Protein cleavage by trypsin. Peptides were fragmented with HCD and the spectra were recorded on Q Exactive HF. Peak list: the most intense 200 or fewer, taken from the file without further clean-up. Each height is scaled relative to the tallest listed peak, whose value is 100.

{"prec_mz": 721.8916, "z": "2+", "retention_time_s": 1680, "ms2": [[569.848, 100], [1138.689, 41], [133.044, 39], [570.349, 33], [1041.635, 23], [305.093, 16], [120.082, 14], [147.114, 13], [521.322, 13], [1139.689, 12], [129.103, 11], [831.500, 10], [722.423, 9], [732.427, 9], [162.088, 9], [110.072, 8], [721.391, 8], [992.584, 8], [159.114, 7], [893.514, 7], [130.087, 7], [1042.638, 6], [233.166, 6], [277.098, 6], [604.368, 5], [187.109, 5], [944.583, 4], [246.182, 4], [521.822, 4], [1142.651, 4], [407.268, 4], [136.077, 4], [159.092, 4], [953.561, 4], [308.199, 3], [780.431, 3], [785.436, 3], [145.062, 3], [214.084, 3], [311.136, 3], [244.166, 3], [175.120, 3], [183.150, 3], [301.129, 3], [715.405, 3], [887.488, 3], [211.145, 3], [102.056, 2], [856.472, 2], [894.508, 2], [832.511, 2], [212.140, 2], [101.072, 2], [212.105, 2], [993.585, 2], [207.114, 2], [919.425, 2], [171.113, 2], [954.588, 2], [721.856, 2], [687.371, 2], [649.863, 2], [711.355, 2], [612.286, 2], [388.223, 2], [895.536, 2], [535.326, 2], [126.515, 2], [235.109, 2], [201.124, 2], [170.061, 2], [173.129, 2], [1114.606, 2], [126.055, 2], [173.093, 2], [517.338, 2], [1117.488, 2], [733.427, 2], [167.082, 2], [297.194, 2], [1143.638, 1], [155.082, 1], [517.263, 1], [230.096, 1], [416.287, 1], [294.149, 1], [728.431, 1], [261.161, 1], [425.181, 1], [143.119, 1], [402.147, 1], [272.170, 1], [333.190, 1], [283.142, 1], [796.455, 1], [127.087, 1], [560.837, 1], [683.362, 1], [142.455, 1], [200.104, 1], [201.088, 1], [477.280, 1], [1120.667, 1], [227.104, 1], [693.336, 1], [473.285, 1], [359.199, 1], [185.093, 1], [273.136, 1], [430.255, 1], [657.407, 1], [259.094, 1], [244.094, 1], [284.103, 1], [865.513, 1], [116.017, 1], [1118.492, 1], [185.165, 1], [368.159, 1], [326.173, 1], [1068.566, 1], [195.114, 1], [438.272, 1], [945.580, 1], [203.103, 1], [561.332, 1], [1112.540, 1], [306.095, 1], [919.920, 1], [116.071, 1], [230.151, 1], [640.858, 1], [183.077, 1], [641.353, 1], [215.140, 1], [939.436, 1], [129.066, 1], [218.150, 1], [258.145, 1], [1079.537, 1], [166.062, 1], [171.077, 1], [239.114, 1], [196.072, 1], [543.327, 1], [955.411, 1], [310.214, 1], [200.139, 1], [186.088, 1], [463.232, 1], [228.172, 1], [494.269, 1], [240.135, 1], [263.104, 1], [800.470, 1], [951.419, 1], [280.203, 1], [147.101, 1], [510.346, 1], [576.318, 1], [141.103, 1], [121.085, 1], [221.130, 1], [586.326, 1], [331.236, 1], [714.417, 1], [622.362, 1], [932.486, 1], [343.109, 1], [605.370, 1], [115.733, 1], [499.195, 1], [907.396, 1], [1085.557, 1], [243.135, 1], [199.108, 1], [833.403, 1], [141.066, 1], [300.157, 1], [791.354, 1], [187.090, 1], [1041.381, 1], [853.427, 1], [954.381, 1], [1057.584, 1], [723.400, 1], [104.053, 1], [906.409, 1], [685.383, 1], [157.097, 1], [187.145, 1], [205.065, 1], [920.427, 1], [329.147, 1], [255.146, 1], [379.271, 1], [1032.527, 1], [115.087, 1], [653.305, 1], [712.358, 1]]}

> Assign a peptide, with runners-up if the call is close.
SGC(cam)PPLVQSTGLVK, probability 99%

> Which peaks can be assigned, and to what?
101.072 is Imm-Q; 129.103 is y1-H2O; 130.087 is y1-NH3; 133.044 is Imm-C(cam); 143.119 is internal-GL-CO; 145.062 is b2; 147.114 is y1; 171.113 is internal-GL; 183.150 is internal-PL-CO; 195.114 is internal-PP; 211.145 is internal-PL; 228.172 is y2-H2O; 246.182 is y2; 277.098 is a3; 305.093 is b3; 306.095 is b3 M+1; 308.199 is internal-PPL; 310.214 is internal-PLV; 402.147 is b4; 407.268 is internal-PPLV; 416.287 is y4; 438.272 is internal-PLVQ; 499.195 is b5; 517.338 is y5; 521.322 is y10++; 521.822 is y10++ M+1; 535.326 is internal-PPLVQ; 560.837 is y11-H2O++; 569.848 is y11++; 570.349 is y11++ M+1; 604.368 is y6; 605.370 is y6 M+1; 612.286 is b6; 622.362 is internal-PPLVQS; 640.858 is y12-H2O++; 649.863 is y12++; 683.362 is a7; 693.336 is b7-H2O; 711.355 is b7; 712.358 is b7 M+1; 714.417 is y7-H2O; 715.405 is y7-NH3; 732.427 is y7; 733.427 is y7 M+1; 831.500 is y8; 944.583 is y9; 945.580 is y9 M+1; 1041.635 is y10; 1042.638 is y10 M+1; 1138.689 is y11; 1139.689 is y11 M+1

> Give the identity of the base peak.
The signal at m/z 569.848 corresponds to y11++, namely the last 11 residues (PPLVQSTGLVK), charge 2+.